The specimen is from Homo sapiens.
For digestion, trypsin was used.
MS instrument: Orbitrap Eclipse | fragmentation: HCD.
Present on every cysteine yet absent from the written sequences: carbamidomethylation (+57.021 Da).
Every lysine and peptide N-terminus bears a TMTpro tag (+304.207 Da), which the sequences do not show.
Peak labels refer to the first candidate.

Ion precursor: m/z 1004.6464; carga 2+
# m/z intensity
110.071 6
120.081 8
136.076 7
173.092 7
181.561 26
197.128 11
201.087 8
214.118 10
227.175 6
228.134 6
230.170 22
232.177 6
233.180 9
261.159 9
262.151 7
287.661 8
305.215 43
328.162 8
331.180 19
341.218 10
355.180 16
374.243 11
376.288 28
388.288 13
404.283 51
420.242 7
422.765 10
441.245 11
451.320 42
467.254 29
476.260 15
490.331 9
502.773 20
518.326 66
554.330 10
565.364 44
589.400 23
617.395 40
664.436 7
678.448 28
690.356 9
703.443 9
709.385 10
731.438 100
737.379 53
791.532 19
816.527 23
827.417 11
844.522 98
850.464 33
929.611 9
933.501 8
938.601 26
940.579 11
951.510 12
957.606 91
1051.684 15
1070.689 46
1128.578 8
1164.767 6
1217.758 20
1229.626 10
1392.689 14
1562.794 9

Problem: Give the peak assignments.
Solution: 120.08 F immonium; 214.12 internal-NV; 227.18 internal-LL; 228.13 internal-NL; 261.16 internal-IF; 305.22 cleaved tag; 328.16 internal-NVN; 341.22 internal-NLL; 374.24 internal-LIF; 376.29 a1; 404.28 b1; 441.25 internal-NVNL; 451.32 y1; 490.33 a2; 518.33 b2; 565.36 y2; 589.40 a3; 617.40 b3; 678.45 y3; 703.44 a4; 731.44 b4; 791.53 y4; 816.53 a5; 844.52 b5; 929.61 a6; 938.60 y5; 940.58 b6-NH3; 957.61 b6; 1051.68 y6; 1070.69 b7; 1164.77 y7; 1217.76 b8

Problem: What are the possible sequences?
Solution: VNVNLLIFLLNK
Confidence: 99%
Runners-up: none found

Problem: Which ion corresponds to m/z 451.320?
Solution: m/z 451.320 is labelled y1, which refers to the last residue (K), charge 1+.

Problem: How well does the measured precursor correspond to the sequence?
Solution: The calculated m/z comes out at 1004.6444, for an error of +2.0 ppm.